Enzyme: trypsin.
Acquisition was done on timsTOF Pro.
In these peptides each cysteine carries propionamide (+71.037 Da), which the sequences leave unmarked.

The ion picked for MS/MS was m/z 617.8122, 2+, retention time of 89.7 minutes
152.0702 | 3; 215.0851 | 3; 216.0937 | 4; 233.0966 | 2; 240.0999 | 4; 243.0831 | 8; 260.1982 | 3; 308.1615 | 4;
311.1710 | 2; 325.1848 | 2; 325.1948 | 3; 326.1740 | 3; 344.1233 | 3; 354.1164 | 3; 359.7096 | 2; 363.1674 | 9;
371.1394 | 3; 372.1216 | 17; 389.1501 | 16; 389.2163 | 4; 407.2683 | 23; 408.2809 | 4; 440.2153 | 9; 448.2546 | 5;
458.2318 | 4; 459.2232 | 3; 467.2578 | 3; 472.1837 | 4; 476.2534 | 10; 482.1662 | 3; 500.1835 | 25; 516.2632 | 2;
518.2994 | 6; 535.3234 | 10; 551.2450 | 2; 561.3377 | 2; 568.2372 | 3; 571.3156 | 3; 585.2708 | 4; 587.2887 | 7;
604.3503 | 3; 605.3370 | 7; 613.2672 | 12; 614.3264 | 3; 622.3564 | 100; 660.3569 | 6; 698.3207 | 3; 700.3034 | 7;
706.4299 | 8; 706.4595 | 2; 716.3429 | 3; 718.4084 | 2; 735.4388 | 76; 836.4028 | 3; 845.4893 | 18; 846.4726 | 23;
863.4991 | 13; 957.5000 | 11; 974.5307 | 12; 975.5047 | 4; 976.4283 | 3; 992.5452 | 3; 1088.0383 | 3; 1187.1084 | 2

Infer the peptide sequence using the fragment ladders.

Neutral precursor mass: 1233.610 Da, from m/z 617.8122 at charge 2+.

y ladder, starting at 19.018 for water plus a proton, read from the C-terminus:
y2 260.1982: +241.1804 = maybe K + L/I; order not shown
y3 407.2683: +147.0701 = F
y4 535.3234: +128.0551 = Q
y5 622.3564: +87.0330 = S
y6 735.4388: +113.0824 = L/I
y7 863.4991: +128.0603 = Q
y8 992.5452: +129.0461 = E
Mass difference, last y ion to MH+: 242.07 = an unresolved gap

Here is the b series, read from the N-terminus and starting from a proton (1.007):
b? 243.0831: +242.0758 = an unresolved gap
b? 372.1216: +129.0385 = E
b? 500.1835: +128.0619 = Q
b? 613.2672: +113.0837 = L/I
b? 700.3034: +87.0362 = S

Result: <gap 242.0758>EQLSQF<gap 241.1804>, incomplete where a mass is shown. Mass does not tell L from I, so L stands for either.

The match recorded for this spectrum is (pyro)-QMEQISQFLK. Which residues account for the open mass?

242.0758 Da is (pyro)-QM, whose residues add up to 242.073.
241.1804 Da is LK, whose residues add up to 241.179.
Calculated mass 1233.606 Da; observed 1233.610 Da.

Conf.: high
Marked peaks:
622.3564	y5
735.4388	y6
500.1835	b4
846.4726	y7-NH3
407.2683	y3
845.4893	y7-H2O
372.1216	b3
389.1501	int(MEQ)
863.4991	y7
613.2672	b5
974.5307	y8-H2O
535.3234	y4
476.2534	int(ISQF)
363.1674	int(SQF)
243.0831	b2
700.3034	b6
605.3370	y5-NH3
518.2994	y4-NH3
975.5047	y8-NH3
585.2708	a5
371.1394	int(MEQ-H2O)
260.1982	y2
482.1662	b4-H2O
215.0851	a2
344.1233	a3
992.5452	y8
604.3503	y5-H2O
354.1164	b3-H2O
359.7096	y6-NH3++
718.4084	y6-NH3